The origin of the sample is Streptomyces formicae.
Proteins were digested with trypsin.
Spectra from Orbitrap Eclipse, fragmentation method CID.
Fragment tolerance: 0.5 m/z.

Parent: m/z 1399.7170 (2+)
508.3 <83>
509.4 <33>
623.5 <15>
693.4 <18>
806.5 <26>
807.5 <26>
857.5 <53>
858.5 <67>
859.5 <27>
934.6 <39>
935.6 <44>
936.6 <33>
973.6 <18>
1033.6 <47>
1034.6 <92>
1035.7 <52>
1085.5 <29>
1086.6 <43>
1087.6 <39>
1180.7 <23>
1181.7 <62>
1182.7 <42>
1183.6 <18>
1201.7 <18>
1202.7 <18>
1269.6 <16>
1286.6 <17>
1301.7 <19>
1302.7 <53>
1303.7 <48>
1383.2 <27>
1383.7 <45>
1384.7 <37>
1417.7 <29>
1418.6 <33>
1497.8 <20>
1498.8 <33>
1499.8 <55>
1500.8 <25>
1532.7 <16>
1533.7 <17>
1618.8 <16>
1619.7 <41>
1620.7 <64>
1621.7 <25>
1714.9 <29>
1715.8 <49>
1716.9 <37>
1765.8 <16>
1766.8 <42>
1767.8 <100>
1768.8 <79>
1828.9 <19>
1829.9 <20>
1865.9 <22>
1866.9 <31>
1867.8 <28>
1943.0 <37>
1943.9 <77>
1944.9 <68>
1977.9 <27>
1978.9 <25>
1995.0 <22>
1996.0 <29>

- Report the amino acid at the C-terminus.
  K = lysine.

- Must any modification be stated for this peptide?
  Yes, namely a TMTpro tag on the N-terminus and a TMTpro tag on K20.

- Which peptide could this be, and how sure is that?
  (+304.21)-LTSSIQVFSDDTDLDAYDGK(+304.21) (0.99)

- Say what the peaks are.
  y2 = 508.3; y2 iso1 = 509.4; y3 = 623.5; b4 = 693.4; b5 = 806.5; y5 = 857.5; b6 = 934.6; b7 = 1033.6; y7 = 1085.5; b8 = 1180.7; y9 = 1301.7; b11 = 1497.8; y12 = 1618.8; y13 = 1765.8; b16-H2O = 1995.0